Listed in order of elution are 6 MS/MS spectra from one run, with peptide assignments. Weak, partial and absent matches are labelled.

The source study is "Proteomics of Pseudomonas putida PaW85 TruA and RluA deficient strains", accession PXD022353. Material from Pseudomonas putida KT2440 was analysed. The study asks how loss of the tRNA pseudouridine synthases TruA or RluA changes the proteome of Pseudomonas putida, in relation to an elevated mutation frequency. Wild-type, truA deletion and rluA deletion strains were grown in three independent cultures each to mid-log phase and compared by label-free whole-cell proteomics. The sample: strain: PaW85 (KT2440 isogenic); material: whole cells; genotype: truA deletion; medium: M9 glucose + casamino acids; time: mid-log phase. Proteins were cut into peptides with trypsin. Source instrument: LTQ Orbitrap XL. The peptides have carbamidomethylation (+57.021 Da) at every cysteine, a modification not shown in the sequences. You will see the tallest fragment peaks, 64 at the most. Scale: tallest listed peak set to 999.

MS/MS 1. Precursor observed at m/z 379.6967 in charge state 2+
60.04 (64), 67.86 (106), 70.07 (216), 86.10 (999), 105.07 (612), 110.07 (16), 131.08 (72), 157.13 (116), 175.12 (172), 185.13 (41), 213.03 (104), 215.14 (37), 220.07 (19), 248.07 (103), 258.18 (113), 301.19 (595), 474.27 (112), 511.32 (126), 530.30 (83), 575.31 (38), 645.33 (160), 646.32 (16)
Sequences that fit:
#1 SCPLPGK, 0.30
Annotation: 60.04 is a1, 70.07 is P immonium, 86.10 is L/I immonium, 220.07 is a2, 248.07 is b2, 301.19 is y3, 511.32 is y5

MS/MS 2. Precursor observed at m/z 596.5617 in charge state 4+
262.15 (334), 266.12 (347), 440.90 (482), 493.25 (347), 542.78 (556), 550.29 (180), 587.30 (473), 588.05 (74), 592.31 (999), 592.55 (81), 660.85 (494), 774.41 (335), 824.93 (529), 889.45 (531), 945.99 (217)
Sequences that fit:
#1 HQQVIETGGLHVIASERHESR, 0.90
Elemental formula: C100H163N35O33 | Precursor mass error: +1.0 ppm | Share of listed intensity explained: 90%
Annotation: 262.15 is y2, 266.12 is b2, 440.90 is y11(3+), 493.25 is b4, 542.78 is y9(2+), 550.29 is y15(3+), 592.31 is y10(2+), 660.85 is y11(2+), 774.41 is y14(2+), 824.93 is y15(2+), 889.45 is y16(2+), 945.99 is y17(2+)

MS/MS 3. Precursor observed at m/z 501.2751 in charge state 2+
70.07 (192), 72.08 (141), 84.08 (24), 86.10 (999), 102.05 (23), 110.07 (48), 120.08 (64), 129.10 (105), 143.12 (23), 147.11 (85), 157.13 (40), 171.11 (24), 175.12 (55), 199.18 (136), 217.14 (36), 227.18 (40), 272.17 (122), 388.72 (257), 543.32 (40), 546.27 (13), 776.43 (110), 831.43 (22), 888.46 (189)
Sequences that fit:
#1 LGEVM[Oxidation]ALPR, 0.85
#2 IGGNEWVVK, 0.05
More than one peptide fits the precursor and some of the fragments.
Elemental formula: C43H76N12O13S | Precursor mass error: -1.9 ppm | Share of listed intensity explained: 65%
Annotation under the best match: 70.07 is P immonium, 72.08 is V immonium, 86.10 is L/I immonium, 102.05 is E immonium, 143.12 is a2, 171.11 is b2, 175.12 is y1, 272.17 is y2, 546.27 is b5, 831.43 is y7, 888.46 is y8

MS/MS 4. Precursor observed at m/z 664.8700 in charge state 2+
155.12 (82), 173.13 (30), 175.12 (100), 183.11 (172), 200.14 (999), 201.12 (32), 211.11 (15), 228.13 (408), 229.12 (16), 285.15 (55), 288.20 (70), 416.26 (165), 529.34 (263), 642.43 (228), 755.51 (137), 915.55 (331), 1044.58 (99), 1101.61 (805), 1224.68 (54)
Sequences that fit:
#1 NLGECLLLQLR, 0.99
Elemental formula: C57H101N17O17S | Precursor mass error: -2.1 ppm | Share of listed intensity explained: 90%
Annotation: 175.12 is y1, 200.14 is a2, 211.11 is b2-NH3, 228.13 is b2, 285.15 is b3, 288.20 is y2, 416.26 is y3, 529.34 is y4, 642.43 is y5, 755.51 is y6, 915.55 is y7, 1044.58 is y8, 1101.61 is y9

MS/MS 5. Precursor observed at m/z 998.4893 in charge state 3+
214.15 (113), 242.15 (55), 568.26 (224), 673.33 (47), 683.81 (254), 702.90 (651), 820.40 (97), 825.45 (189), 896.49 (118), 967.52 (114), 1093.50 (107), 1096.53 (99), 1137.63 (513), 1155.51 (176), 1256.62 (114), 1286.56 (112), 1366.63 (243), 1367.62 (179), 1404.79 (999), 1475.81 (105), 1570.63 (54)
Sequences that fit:
#1 QLVDDM[Oxidation]FETMYEAPGIGLAATQVNVHK, 0.45
#2 QLVDDMFETM[Oxidation]YEAPGIGLAATQVNVHK, 0.40
These differ only in where the modification sits.
Annotation under the best match: 214.15 is a2, 242.15 is b2, 702.90 is y14(2+), 825.45 is y7, 896.49 is y8, 967.52 is y9, 1137.63 is y11, 1404.79 is y14

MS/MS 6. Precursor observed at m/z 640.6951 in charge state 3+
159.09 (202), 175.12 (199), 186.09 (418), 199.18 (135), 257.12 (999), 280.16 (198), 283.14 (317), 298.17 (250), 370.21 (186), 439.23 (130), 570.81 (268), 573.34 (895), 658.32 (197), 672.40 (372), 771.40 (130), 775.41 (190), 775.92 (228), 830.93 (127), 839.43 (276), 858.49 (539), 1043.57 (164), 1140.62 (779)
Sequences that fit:
#1 NAALPLSLPGQWVGEVLR, 0.99
Elemental formula: C88H142N24O24 | Precursor mass error: +0.3 ppm | Share of listed intensity explained: 80%
Annotation: 159.09 is W immonium, 175.12 is y1, 186.09 is b2, 257.12 is b3, 280.16 is PLS-H2O internal, 283.14 is PGQ internal, 298.17 is PLS internal, 370.21 is b4, 570.81 is y10(2+), 573.34 is y5, 672.40 is y6, 858.49 is y7, 1043.57 is y9, 1140.62 is y10